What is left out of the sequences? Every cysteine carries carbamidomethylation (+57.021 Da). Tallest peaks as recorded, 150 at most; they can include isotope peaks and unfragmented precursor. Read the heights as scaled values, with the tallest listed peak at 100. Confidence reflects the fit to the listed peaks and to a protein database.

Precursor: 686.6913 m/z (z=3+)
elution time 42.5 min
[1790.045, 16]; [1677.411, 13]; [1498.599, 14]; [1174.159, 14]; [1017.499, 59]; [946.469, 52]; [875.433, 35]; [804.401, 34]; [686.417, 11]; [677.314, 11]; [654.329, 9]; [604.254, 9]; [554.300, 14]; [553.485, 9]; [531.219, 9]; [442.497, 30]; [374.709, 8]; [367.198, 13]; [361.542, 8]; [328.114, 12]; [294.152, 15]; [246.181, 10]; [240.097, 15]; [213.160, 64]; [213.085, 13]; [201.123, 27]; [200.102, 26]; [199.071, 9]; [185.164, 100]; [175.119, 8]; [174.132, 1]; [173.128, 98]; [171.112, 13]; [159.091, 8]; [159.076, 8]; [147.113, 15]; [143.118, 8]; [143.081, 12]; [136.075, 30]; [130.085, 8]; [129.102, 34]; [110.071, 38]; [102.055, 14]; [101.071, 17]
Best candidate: IVAQAESATGIAAASYNGHVK (fairly high, 90%)
Modifications: none
Formula: C89H144N26O30
Share of listed intensity explained: 62%
From protein: Glycoside hydrolase family 3 N-terminal domain-containing protein (HMPREF9195_02021, A0AA87NL36)
Location: 426-446
Matched peaks:
mz,ion
101.071,Q immonium
102.055,E immonium
110.071,H immonium
129.102,y1-H2O
130.085,y1-NH3
136.075,Y immonium
143.081,AA internal
143.118,VA-CO internal
147.113,y1
159.076,SA internal
171.112,VA internal
185.164,a2
200.102,AQ internal
213.160,b2
246.181,y2
294.152,GHV internal
554.300,y5
804.401,y7
875.433,y8
946.469,y9
1017.499,y10

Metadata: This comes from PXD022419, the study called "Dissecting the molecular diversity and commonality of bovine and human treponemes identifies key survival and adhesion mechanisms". Sample details: material: cell pellet. Proteins were digested with trypsin. The instrument in this experiment was Q Exactive.